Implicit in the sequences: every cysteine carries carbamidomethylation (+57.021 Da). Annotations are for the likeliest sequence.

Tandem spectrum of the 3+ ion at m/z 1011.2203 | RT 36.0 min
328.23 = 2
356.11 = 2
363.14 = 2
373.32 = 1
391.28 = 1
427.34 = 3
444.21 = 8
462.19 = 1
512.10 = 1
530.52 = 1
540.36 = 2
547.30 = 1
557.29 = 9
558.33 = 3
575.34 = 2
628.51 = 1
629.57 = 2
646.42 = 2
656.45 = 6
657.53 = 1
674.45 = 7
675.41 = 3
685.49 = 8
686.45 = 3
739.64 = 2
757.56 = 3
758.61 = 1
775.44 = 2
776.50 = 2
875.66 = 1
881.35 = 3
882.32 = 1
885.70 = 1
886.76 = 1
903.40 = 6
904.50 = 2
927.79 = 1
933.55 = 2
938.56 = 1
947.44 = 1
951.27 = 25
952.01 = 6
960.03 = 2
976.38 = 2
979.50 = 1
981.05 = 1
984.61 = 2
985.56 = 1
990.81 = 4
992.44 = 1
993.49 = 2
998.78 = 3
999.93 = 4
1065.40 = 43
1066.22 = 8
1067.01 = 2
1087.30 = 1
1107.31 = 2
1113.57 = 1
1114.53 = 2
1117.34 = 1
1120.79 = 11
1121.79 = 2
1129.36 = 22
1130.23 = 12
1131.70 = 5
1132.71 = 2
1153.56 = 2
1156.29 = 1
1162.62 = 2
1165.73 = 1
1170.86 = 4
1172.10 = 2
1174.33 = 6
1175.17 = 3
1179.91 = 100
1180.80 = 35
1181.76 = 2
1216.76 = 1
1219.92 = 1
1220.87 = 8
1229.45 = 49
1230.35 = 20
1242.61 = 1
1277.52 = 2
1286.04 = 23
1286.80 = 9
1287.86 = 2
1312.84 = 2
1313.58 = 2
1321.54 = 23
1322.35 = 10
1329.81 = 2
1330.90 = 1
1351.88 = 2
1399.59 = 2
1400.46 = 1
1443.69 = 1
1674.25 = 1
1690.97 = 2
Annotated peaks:
- y6, 685.49
- y18²⁺, 951.27
- y21²⁺, 1129.36
- y22²⁺, 1179.91
- y23²⁺, 1229.45
- y24²⁺, 1286.04
- y25²⁺, 1321.54
- y25³⁺, 881.35
- b6, 575.34
- b7, 674.45
- b8, 775.44
- b9, 903.40
- b11, 1131.70
- b23²⁺, 1174.33
- y19-H2O²⁺, 998.78
- y22-H2O²⁺, 1170.86
- b5-H2O, 444.21
- b6-H2O, 557.29
- b7-H2O, 656.45
- b8-H2O, 757.56
- y20²⁺ or y9, 1065.40
- b6-H2O isotope, 558.33
- b7-H2O isotope, 657.53
- b7 isotope, 675.41
- y6 isotope, 686.45
- b8-H2O isotope, 758.61
- b9 isotope, 904.50
- b11 isotope, 1132.71
Match: SFGVALVTQDIPGVAVIIGEHKDPEQLAK
Probability correct: 0.99
PTMs: none; Theoretical neutral mass: 3030.6390 Da; Backbone bonds with an ion: 8 of 28; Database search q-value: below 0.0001; Protein: CO-methylating acetyl-CoA synthase (acsB, A0AAC9W319); Protein positions: 126-154

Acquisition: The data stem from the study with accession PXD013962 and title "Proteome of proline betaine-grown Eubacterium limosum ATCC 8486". The sample comes from Eubacterium limosum. Sample details: strain: ATCC 8486; material: cells; medium: defined medium with 50 mM proline betaine; treatment: growth substrate proline betaine. Digestion enzyme: trypsin. Acquired on Orbitrap Fusion. Fragment masses are of low resolution, good to about 0.5 m/z.